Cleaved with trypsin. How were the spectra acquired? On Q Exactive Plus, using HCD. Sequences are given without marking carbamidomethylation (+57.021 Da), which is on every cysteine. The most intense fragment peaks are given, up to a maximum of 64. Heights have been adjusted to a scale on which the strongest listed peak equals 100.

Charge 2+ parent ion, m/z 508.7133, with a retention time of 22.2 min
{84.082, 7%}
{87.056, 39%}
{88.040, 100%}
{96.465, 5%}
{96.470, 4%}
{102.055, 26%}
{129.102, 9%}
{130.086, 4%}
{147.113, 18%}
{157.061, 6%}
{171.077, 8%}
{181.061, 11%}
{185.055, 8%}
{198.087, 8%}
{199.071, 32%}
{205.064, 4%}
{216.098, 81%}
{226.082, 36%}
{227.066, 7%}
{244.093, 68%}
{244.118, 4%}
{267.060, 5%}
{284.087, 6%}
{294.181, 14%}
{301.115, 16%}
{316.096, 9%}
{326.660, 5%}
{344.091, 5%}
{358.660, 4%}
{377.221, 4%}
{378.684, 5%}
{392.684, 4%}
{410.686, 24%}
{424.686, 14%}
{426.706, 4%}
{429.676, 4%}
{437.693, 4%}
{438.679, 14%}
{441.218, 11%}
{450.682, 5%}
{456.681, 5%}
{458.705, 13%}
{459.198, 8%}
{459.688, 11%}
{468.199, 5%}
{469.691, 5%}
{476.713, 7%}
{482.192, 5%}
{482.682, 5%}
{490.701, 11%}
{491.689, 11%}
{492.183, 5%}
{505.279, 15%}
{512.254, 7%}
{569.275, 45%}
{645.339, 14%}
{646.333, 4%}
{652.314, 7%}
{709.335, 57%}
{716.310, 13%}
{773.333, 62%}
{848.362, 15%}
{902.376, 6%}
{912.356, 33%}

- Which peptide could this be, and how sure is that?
  NEGM[Oxidation]GAM[Oxidation]FK - 99%

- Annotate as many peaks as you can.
    147.11 y1
  294.18 y2
  441.22 y3
  512.25 y4
  569.28 y5
  716.31 y6
  358.66 y6++
  773.33 y7
  902.38 y8
  244.09 b2
  301.12 b3
  129.10 y1-H2O
  130.09 y1-NH3
  377.22 y3-CH4SO
  505.28 y5-CH4SO
  652.31 y6-CH4SO
  326.66 y6-CH4SO++
  709.34 y7-CH4SO
  226.08 b2-H2O
  227.07 b2-NH3
  284.09 b3-NH3
  87.06 a1
  216.10 a2
  476.71 precursor-CH4SO++
  205.06 internal GM[Oxidation]
  84.08 K-NH3 immonium
  102.06 E immonium

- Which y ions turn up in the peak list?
  y1, y2, y3, y4, y5, y6, y7 and y8.

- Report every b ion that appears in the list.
  b2 and b3.

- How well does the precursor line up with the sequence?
  The error is +1.7 ppm relative to the theoretical m/z of 508.7124.